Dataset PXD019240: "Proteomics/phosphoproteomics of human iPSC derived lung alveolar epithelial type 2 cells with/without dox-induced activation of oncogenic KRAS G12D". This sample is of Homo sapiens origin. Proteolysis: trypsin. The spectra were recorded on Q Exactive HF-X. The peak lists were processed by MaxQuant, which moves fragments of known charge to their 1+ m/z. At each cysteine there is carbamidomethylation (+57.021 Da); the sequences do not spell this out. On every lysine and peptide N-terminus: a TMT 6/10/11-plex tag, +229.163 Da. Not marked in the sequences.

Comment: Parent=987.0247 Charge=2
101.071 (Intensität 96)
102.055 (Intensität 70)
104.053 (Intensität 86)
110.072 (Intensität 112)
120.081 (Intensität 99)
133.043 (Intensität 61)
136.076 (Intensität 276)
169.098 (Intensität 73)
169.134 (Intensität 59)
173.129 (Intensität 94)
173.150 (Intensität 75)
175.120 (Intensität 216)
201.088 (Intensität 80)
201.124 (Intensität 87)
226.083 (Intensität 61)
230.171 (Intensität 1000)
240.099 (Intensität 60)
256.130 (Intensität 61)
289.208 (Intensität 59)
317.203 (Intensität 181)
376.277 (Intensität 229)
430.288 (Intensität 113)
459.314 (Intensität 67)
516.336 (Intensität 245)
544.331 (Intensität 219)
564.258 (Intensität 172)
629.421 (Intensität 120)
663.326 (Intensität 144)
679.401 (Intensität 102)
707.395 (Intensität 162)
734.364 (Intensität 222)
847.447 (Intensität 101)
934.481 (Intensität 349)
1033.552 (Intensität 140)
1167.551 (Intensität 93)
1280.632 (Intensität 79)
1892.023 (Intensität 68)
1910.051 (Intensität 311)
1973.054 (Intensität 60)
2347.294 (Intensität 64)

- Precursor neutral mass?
  1972.035 Da. Working: subtract the proton mass 1.00728 from the m/z, then multiply by 2.

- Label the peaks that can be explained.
  y1 = 376.277 | b1 = 317.203 | b2 = 430.288 | b3 = 544.331 | b4 = 707.395 | b7 = 1167.551 | b8 = 1280.632 | y2-CH4SO = 459.314 | y4-CH4SO = 629.421 | a1 = 289.208 | a3 = 516.336 | a4 = 679.401 | prec = 1973.054 | imm. M = 104.053 | imm. C(cam) = 133.043 | imm. Y = 136.076 | whole tag = 230.171

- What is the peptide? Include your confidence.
  1. SLNYWCNLLGM(ox)K (near certain)

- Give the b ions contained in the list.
  b1, b2, b3, b4, b7 and b8.

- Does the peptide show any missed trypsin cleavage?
  No missed cleavages.